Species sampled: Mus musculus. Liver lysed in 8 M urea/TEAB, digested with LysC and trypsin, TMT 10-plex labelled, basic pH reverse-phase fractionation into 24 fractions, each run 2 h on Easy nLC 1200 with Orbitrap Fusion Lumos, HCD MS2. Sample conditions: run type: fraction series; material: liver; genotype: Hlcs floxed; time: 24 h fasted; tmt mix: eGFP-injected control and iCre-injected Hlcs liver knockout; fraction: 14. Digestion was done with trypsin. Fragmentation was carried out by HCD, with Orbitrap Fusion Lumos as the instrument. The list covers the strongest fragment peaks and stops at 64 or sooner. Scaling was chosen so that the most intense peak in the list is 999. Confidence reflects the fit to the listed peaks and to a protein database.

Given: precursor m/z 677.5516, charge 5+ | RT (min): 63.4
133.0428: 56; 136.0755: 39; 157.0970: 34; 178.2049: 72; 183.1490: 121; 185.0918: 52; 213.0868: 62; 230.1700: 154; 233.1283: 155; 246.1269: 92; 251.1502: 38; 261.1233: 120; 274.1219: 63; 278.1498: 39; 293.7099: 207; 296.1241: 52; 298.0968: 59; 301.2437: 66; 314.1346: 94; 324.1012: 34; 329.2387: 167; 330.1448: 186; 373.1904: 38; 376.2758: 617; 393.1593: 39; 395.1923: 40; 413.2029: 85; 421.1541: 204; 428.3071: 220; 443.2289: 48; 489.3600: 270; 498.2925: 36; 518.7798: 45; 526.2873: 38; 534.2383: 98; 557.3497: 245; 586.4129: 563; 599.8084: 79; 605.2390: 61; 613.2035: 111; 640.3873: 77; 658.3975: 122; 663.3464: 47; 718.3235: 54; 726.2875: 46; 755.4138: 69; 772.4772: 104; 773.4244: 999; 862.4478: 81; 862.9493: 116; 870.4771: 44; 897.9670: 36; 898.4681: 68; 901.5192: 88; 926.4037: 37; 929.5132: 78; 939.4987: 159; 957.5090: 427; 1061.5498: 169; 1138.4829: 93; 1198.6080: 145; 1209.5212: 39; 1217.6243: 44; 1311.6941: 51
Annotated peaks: {"y1+": 376.2758, "y2+": 489.3600, "y3+": 586.4129, "y3++": 293.7099, "y5+": 772.4772, "y6+": 901.5192, "y7+": 1061.5498, "y8+": 1198.6080, "y8++": 599.8084, "y9+": 1311.6941, "y13++": 862.4478, "y14++": 897.9670, "b1+": 329.2387, "b2+": 428.3071, "b3+": 557.3497, "b4+": 658.3975, "b5+": 773.4244, "b6+": 870.4771, "b7+": 957.5090, "b9+": 1217.6243, "b4-H2O+": 640.3873, "b5-H2O+": 755.4138, "b7-H2O+": 939.4987, "a1+": 301.2437, "a7+": 929.5132, "int PS-CO": 157.0970, "int PS": 185.0918, "int DP": 213.0868, "int PY-CO": 233.1283, "int C[+57.0215]I-CO": 246.1269, "int IH": 251.1502, "int PY": 261.1233, "int C[+57.0215]I": 274.1219, "int TDP-H2O": 296.1241, "int HC[+57.0215]": 298.0968, "int TDP": 314.1346, "int YC[+57.0215]": 324.1012, "int C[+57.0215]IV": 373.1904, "int PDTV": 413.2029, "int PYC[+57.0215]": 421.1541, "int PDTVI": 526.2873, "int PYC[+57.0215]I": 534.2383, "int PSPYC[+57.0215]": 605.2390, "int PDTVIH": 663.3464, "int PSPYC[+57.0215]I": 718.3235, "Imm-C(cam)": 133.0428, "Imm-Y": 136.0755, "cleaved tag": 230.1700, "y13++ isotope": 862.9493, "y14++ isotope": 898.4681}
Proposed peptide: [+229.1629]-VVETDPSPYC[+57.0215]IVAPDTVIHC[+57.0215]EGEPIK[+229.1629], almost certain, 99%
Elemental formula: C144[13C]8H241N33[15N]2O47S2
Error: +0.6 ppm
Share of listed intensity explained: 88%
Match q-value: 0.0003
Neutral mass: 3382.722 Da
Order not fixed by the main ion series: P8-Y9, C10-V12, P14-V17, G22-E23